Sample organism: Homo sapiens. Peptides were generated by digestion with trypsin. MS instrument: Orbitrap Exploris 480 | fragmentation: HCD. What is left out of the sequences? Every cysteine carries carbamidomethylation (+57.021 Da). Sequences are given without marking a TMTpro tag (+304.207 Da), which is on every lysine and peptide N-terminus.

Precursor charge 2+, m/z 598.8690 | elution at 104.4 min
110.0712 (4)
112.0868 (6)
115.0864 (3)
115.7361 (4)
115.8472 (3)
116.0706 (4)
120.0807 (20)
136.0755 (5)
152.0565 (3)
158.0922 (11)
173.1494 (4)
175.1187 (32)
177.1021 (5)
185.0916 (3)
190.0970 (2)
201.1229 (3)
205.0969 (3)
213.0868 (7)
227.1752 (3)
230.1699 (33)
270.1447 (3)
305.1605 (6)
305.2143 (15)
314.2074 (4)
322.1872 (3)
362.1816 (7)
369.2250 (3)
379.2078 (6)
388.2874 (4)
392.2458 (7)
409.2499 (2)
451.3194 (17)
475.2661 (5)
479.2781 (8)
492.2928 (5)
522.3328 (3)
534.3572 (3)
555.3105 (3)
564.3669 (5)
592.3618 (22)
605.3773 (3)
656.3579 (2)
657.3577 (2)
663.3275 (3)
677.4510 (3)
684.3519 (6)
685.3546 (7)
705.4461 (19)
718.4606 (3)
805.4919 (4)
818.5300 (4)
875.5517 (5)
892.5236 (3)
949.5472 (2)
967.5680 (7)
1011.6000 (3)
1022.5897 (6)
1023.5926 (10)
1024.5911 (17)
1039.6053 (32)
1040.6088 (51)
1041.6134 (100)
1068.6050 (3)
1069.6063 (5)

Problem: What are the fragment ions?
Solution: 175.1187 = y1, 322.1872 = y2, 379.2078 = y3, 492.2928 = y4, 605.3773 = y5, 718.4606 = y6, 805.4919 = y7, 392.2458 = b1, 479.2781 = b2, 592.3618 = b3, 705.4461 = b4, 818.5300 = b5, 875.5517 = b6, 158.0922 = y1-17, 305.1605 = y2-17, 362.1816 = y3-17, 475.2661 = y4-17, 564.3669 = a3, 677.4510 = a4, 314.2074 = int. SLL, 112.0868 = imm R-17, 120.0807 = imm F, 305.2143 = intact tag

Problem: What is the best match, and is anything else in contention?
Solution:
1. SSLLLGFR, probability 99%

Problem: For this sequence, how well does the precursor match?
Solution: Against the calculated m/z of 598.8698, the error is -1.3 ppm.

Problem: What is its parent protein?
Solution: Leucine-rich PPR motif-containing protein, mitochondrial (LRPPRC, P42704), residues 542 to 549.

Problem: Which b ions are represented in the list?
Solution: b1, b2, b3, b4, b5 and b6.